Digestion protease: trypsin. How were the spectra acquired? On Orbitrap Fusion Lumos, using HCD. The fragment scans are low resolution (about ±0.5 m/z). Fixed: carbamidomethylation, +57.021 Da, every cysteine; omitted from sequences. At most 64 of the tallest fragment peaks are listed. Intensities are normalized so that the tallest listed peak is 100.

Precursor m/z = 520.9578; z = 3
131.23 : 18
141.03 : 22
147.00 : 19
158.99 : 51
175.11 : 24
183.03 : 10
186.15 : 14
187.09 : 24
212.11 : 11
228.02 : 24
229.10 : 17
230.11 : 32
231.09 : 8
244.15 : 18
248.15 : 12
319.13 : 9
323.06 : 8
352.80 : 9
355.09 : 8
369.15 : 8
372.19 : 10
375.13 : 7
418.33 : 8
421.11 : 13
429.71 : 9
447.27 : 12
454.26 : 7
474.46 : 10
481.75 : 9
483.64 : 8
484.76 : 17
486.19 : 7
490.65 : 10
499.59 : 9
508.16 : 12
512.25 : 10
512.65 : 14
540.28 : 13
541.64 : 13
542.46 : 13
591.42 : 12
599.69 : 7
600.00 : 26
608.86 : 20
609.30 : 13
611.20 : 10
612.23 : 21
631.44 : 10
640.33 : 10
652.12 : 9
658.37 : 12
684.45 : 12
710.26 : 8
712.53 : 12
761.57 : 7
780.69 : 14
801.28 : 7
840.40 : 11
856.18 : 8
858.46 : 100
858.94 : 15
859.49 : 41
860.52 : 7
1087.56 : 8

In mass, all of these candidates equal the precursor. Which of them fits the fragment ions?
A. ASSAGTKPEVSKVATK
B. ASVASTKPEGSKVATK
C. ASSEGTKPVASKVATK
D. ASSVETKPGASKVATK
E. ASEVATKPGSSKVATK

Option D.

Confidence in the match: confident, 99%
Assigned peaks: 147.00 y1; 248.15 y2; 319.13 y3; 418.33 y4; 761.57 y8; 858.46 y9; 1087.56 y11; 608.86 y12^2+; 658.37 y13^2+; 158.99 b2; 508.16 b11^2+; 230.11 y2-18; 599.69 y12-18^2+; 141.03 b2-18; 228.02 b3-18; 429.71 y9^2+ or b9^2+